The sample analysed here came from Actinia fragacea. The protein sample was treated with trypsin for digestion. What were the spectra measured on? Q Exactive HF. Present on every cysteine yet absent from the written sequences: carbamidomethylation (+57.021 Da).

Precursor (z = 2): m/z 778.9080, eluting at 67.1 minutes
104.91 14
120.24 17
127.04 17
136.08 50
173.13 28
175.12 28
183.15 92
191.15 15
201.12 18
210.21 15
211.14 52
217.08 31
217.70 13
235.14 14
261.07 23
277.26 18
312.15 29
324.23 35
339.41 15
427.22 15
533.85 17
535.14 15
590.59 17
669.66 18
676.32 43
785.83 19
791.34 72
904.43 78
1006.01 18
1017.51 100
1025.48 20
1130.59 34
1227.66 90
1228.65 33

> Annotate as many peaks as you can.
175.12 [y1]; 676.32 [y5]; 791.34 [y6]; 904.43 [y7]; 1017.51 [y8]; 1130.59 [y9]; 217.08 [b2]; 427.22 [b4]; 312.15 [b3-H2O]; 183.15 [internal-LP-CO]; 211.14 [internal-LP]; 324.23 [internal-LPI]

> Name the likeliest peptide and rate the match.
DTLPILIDNLNCR
Estimated confidence: 99%

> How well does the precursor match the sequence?
Compared with the calculated m/z (778.9087), the error amounts to -0.9 ppm.

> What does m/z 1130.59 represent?
m/z 1130.59 = y9; the last 9 residues (ILIDNLNCR), charge 1+.

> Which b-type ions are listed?
b2 and b4.

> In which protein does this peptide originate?
Scavenger receptor cysteine-rich type 1 protein M130-like (LOC116306028, A0A6P8IWY9, Actinia tenebrosa), residues 1092 to 1104.